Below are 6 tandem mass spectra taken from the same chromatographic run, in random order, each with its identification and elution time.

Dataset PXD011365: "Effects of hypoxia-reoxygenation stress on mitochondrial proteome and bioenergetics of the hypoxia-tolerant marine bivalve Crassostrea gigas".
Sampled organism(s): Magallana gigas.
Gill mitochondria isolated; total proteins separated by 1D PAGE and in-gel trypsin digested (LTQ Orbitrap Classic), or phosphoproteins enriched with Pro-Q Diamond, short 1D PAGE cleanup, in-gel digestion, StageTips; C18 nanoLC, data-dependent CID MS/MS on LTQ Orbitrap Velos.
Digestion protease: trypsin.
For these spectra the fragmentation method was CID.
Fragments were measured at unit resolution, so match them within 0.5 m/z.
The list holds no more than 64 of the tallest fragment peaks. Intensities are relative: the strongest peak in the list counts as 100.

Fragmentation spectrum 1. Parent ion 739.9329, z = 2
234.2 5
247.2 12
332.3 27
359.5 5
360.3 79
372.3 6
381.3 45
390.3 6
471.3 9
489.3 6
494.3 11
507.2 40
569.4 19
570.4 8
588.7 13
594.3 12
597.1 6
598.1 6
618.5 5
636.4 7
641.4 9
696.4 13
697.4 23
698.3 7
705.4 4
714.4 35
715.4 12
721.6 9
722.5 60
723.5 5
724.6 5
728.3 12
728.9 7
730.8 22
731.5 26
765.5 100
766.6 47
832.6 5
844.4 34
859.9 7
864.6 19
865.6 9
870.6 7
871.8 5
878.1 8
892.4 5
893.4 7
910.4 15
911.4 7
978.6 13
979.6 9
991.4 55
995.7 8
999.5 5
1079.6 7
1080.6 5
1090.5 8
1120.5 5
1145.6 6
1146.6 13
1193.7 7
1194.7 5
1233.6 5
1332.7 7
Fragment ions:
m/z 359.5: y3
m/z 569.4: y5
m/z 765.5: y7
m/z 864.6: y8
m/z 978.6: y9
m/z 1079.6: y10
m/z 1193.7: y11
m/z 714.4: b7
m/z 910.4: b9
m/z 1120.5: b11
m/z 1233.6: b12
m/z 1332.7: b13
m/z 598.1: b6-NH3
m/z 696.4: b7-H2O
m/z 697.4: b7-NH3
m/z 892.4: b9-H2O
m/z 893.4: b9-NH3
m/z 372.3: a4
m/z 730.8: parent-H2O²⁺
m/z 570.4: y5 iso1
m/z 698.3: b7-NH3 iso1
m/z 715.4: b7 iso1
m/z 766.6: y7 iso1
m/z 865.6: y8 iso1
m/z 911.4: b9 iso1
m/z 979.6: y9 iso1
m/z 1080.6: y10 iso1
m/z 1194.7: y11 iso1
Best candidate: DGINTNVPVPLLVK
Probability correct: 99%
Elution time: 113.7 minutes

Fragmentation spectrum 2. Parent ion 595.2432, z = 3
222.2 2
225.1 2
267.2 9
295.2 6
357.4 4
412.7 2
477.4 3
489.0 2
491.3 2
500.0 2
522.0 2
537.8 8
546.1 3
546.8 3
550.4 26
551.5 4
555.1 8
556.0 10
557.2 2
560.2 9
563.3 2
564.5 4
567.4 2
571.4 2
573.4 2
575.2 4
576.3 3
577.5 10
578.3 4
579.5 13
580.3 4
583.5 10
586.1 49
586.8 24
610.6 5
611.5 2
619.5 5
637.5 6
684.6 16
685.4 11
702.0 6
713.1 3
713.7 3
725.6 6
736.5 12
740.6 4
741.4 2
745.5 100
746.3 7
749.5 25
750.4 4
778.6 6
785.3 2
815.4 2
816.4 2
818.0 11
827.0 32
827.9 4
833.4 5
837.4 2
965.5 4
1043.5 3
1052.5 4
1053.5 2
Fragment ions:
m/z 1043.5: y7
m/z 702.0: y10²⁺
m/z 745.5: y11²⁺
m/z 827.0: y12²⁺
m/z 295.2: b2
m/z 736.5: y11-H2O²⁺
m/z 818.0: y12-H2O²⁺
m/z 267.2: a2
m/z 579.5: y8²⁺ or b9²⁺
Best candidate: MYSEDDRFNC[Carbamidomethyl]YQR
Probability correct: 99%
Elution time: 56.4 minutes

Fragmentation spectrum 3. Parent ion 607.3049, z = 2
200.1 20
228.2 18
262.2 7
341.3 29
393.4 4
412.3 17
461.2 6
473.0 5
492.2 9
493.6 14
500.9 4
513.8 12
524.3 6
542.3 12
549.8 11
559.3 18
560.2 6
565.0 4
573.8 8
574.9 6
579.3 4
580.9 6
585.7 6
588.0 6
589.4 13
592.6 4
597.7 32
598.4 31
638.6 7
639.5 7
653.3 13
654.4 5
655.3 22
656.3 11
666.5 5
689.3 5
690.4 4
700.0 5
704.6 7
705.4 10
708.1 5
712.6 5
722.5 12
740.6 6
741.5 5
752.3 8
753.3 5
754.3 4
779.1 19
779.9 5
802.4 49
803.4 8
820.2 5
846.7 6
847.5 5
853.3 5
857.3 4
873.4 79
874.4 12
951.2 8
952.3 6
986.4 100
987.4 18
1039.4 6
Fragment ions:
m/z 492.2: y4
m/z 655.3: y5
m/z 802.4: y6
m/z 873.4: y7
m/z 986.4: y8
m/z 228.2: b2
m/z 341.3: b3
m/z 412.3: b4
m/z 559.3: b5
m/z 722.5: b6
m/z 1039.4: b9
m/z 542.3: b5-NH3
m/z 705.4: b6-NH3
m/z 200.1: a2
m/z 598.4: parent-H2O²⁺
m/z 560.2: b5 iso1
m/z 656.3: y5 iso1
m/z 803.4: y6 iso1
m/z 874.4: y7 iso1
m/z 987.4: y8 iso1
Best candidate: NIIAFYDMAR
Probability correct: 99%
Elution time: 107.4 minutes

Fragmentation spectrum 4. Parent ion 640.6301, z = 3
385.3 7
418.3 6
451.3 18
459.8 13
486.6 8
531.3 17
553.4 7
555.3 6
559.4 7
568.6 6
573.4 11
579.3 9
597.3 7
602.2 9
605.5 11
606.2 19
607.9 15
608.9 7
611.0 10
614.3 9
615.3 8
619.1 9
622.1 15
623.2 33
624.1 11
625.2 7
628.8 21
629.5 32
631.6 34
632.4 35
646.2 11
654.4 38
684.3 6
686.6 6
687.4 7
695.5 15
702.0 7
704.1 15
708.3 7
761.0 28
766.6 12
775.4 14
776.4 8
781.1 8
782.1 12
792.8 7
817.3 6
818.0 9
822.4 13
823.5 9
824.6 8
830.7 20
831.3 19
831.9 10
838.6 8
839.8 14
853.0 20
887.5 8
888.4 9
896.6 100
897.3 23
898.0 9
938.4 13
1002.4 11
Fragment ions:
m/z 418.3: y3
m/z 531.3: y4
m/z 646.2: y5
m/z 775.4: y6
m/z 888.4: y7
m/z 1002.4: y8
m/z 559.4: y9²⁺
m/z 702.0: y11²⁺
m/z 766.6: y12²⁺
m/z 830.7: y13²⁺
m/z 896.6: y14²⁺
m/z 459.8: b7²⁺
m/z 573.4: b9²⁺
m/z 695.5: b11²⁺
m/z 776.4: y6 iso1
Best candidate: KMEEREDNLEDLNER
Probability correct: 99%
Elution time: 45.9 minutes

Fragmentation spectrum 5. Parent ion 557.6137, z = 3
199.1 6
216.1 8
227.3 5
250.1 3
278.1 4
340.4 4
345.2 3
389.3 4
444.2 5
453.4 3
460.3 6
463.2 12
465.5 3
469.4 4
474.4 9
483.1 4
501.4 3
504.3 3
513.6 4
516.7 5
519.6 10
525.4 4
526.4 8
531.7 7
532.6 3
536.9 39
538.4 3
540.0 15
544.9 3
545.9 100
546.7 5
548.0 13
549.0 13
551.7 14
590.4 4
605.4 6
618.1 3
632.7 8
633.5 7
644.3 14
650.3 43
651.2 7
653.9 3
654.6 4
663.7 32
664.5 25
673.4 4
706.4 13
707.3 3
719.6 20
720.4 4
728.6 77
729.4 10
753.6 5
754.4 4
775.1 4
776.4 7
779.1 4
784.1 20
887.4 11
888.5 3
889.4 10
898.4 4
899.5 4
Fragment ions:
m/z 389.3: y3
m/z 504.3: y4
m/z 605.4: y5
m/z 706.4: y6
m/z 526.4: y9²⁺
m/z 590.4: y10²⁺
m/z 663.7: y11²⁺
m/z 728.6: y12²⁺
m/z 779.1: y13²⁺
m/z 216.1: b2
m/z 345.2: b3
m/z 719.6: y12-H2O²⁺
m/z 199.1: b2-NH3
m/z 474.4: b8-H2O²⁺ or b4-H2O
m/z 551.7: parent-H2O³⁺
m/z 707.3: y6 iso1
Best candidate: NTEFKPTFTTDLEK
Probability correct: 99%
Elution time: 75.0 minutes

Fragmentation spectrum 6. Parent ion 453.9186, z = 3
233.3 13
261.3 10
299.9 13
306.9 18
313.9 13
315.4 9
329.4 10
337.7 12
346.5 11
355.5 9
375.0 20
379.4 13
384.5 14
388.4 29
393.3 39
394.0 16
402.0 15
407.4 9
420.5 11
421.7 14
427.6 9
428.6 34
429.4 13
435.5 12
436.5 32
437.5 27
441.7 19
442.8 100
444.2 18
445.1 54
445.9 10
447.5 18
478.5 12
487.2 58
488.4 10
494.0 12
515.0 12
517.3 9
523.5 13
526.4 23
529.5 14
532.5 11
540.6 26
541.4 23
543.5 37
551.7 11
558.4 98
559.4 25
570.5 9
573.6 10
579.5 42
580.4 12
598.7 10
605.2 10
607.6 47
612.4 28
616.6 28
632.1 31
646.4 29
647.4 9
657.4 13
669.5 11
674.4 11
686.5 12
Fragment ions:
m/z 388.4: y3
m/z 558.4: y5
m/z 686.5: y6
m/z 616.6: y10²⁺
m/z 674.4: b5
m/z 337.7: b5²⁺
m/z 402.0: b6²⁺
m/z 607.6: b10²⁺
m/z 487.2: y4 or b8²⁺
m/z 543.5: b9²⁺ or b4
m/z 559.4: y5 iso1
Best candidate: KREEMQAVLQK
Probability correct: 99%
Elution time: 23.6 minutes